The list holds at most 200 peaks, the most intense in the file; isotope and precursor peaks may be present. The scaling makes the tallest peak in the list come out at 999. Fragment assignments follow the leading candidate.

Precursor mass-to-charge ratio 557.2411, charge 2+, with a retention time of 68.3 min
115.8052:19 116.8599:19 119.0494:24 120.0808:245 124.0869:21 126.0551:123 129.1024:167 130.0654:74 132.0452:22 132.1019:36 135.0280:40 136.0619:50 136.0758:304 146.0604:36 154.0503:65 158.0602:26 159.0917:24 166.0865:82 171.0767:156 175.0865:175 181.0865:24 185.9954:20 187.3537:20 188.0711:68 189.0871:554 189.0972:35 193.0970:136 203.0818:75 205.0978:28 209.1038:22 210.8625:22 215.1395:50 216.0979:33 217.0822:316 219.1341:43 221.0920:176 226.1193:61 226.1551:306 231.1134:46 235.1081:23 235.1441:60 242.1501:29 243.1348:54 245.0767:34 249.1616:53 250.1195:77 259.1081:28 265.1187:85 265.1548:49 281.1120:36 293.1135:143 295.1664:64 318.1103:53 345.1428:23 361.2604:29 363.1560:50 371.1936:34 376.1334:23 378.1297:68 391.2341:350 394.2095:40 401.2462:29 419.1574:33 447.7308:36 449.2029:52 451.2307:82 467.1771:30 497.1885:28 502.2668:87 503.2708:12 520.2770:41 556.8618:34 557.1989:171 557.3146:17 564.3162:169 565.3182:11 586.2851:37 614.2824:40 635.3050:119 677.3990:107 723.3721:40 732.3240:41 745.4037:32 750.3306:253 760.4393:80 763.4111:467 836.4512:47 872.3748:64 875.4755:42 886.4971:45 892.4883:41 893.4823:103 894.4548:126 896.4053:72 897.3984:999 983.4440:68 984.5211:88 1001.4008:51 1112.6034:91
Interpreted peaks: 166.0865 [y1], 391.2341 [y3], 520.2770 [y4], 635.3050 [y5], 750.3306 [y6], 897.3984 [y7], 449.2029 [y7(2+)], 217.0822 [b2], 502.2668 [y4-H2O], 732.3240 [y6-H2O], 189.0871 [a2], 378.1297 [FDD internal], 120.0808 [immonium F], 503.2708 [y4-H2O isotope]
Leading candidate: SEFDDEPKF, probability 99%
Mods: none
Species: Homo sapiens
Order taken from the database: S1-E2, P7-K8

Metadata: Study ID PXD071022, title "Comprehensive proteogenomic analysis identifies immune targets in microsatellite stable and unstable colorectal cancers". Organism of origin: Homo sapiens. Recorded for this sample: material: primary tumor tissue (sigmoid colon); clinical group: colon adenocarcinoma; extract: HLA class I peptides (W6/32 immunoprecipitation). Measurement was carried out with no protease digestion. What were the spectra measured on? Orbitrap Ascend.